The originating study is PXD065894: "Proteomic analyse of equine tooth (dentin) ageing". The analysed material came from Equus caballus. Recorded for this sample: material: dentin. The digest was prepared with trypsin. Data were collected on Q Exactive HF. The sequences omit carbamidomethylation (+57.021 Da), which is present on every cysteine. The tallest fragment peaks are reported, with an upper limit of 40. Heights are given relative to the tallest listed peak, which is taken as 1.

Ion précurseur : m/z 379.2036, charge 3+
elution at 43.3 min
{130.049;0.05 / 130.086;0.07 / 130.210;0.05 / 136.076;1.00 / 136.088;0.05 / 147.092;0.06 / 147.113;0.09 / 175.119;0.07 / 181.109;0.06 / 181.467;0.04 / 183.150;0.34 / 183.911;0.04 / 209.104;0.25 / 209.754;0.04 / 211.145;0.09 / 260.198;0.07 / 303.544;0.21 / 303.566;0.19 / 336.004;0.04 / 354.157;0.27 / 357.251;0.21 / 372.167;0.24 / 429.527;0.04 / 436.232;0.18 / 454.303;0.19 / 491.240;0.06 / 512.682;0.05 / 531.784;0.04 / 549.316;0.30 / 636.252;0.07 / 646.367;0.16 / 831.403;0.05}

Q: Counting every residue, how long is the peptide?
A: Peptide length = 9 residues.

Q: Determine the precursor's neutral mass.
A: Multiplying (m/z − 1.00728) by 3 gives a neutral mass of 1134.589 Da.

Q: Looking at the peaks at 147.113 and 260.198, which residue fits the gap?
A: Between the peaks lies a gap of 113.085, matching leucine or isoleucine (L/I), for which the residue mass is 113.084.

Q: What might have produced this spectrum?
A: HAYFYPPLK
Reliability: 99%
Other possibilities: -

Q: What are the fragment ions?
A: 130.086 (y1-NH3); 136.076 (imm. Y); 147.113 (y1); 181.109 (a2); 183.150 (int(PL-CO)); 209.104 (b2); 211.145 (int(PL)); 260.198 (y2); 354.157 (b3-H2O); 357.251 (y3); 372.167 (b3); 454.303 (y4)

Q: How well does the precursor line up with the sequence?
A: Referenced to the computed m/z of 379.2027, the error is +2.4 ppm.

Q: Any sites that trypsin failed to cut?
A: There are none.